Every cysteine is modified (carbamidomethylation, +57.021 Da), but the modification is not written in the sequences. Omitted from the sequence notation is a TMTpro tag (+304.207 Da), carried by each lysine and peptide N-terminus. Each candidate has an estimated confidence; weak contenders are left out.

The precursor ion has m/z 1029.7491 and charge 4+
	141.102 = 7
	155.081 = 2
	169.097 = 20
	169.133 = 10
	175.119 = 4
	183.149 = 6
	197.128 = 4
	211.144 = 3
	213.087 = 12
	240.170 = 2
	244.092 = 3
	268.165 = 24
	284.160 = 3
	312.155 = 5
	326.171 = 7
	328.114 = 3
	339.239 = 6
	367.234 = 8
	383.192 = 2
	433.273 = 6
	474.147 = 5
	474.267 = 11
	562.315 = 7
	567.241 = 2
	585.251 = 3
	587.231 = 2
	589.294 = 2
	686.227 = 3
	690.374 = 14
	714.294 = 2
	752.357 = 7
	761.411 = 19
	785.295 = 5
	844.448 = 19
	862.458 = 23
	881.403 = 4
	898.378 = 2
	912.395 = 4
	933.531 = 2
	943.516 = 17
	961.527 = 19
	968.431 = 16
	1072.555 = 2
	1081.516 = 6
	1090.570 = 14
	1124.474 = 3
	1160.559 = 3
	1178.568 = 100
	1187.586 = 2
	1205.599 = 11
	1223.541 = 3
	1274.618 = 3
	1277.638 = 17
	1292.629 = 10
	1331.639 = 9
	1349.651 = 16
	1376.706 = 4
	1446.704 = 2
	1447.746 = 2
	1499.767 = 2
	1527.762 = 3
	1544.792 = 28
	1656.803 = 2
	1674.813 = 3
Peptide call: QEQATVEDSGPVEINEDDPDVPAVVPLSEYDAVER
ID confidence: 99%
Alternative assignments: none close
Molecular formula: C170[13C]7H276N42[15N]2O68
Monoisotopic mass: 4114.9667 Da
Mass error: +0.1 ppm
Cleavages seen: 24 of 34
Order taken from the database: V12-E13, I14-V21, A32-E34
Assigned peaks:
internal PA-CO: 141.102
internal GP: 155.081
internal PA: 169.097
internal PV-CO: 169.133
y1: 175.119
internal PL-CO: 183.149
internal PV: 197.128
internal PL: 211.144
internal DP: 213.087
internal NE: 244.092
internal VPA: 268.165
internal PDV: 312.155
internal PVE: 326.171
internal DDP: 328.114
internal VPAV: 367.234
internal GPVE: 383.192
b1: 433.273
internal NEDD: 474.147
y4: 474.267
b2: 562.315
y5: 589.294
b3: 690.374
y6: 752.357
b4: 761.411
b5-H2O: 844.448
b5: 862.458
y7: 881.403
a6: 933.531
b6-H2O: 943.516
b6: 961.527
y8: 968.431
b7-H2O: 1072.555
y9: 1081.516
b7: 1090.570
y10-H2O: 1160.559
y10: 1178.568
b8-H2O: 1187.586
b8: 1205.599
b9-H2O: 1274.618
y11: 1277.638
b9: 1292.629
b10-H2O: 1331.639
b10: 1349.651
y12: 1376.706
b11: 1446.704
y13: 1447.746
b12-H2O: 1527.762
y14: 1544.792
b13-H2O: 1656.803
b13: 1674.813

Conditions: Source organism: Rattus norvegicus. Sample details: material: hippocampus; time: aged (70 weeks old at start); tmt mix: ethanol gavage and water gavage rats; fraction: 23. Protease for the digest: trypsin. Tandem mass spectra were obtained on Q Exactive HF.